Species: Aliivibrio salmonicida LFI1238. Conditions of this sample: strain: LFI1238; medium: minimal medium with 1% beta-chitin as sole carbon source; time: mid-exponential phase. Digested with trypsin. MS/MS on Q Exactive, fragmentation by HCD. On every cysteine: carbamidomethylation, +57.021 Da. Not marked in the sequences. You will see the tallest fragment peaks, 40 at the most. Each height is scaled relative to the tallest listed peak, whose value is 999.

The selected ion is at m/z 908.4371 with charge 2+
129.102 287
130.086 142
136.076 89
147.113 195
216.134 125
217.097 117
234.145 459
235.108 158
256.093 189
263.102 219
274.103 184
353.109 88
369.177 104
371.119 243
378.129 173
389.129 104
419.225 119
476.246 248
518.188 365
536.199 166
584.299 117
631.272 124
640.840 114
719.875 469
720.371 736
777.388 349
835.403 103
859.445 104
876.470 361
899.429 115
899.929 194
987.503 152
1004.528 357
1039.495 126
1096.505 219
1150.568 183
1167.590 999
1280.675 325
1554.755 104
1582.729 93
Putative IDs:
1) FDDGTIYQRPFGGQSK - confident
Mods: none | Chemical formula: C81H118N22O26 | Calculated monoisotopic mass: 1814.8588 Da | Error: +0.5 ppm | Intensity explained: 90% | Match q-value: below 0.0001 | Neutral mass: 1814.860 Da
Labelled peaks:
mz,ion
1167.590,y10
720.371,y7
719.875,y13 2+
234.145,y2
518.188,b5-H2O
876.470,y8
1004.528,y9
777.388,y14 2+
1280.675,y11
129.102,y1-H2O
476.246,y5
1096.505,b9
263.102,b2
147.113,y1
899.929,parent-NH3 2+
256.093,int. DGT-H2O
274.103,int. DGT
1150.568,y10-NH3
378.129,b3
536.199,b5
235.108,a2
987.503,y9-NH3
130.086,y1-NH3
216.134,y2-H2O
631.272,b6-H2O
419.225,y4
584.299,y10 2+
899.429,parent-H2O 2+
640.840,y11 2+
389.129,int. DDGT
859.445,y8-NH3
1582.729,b14
136.076,imm. Y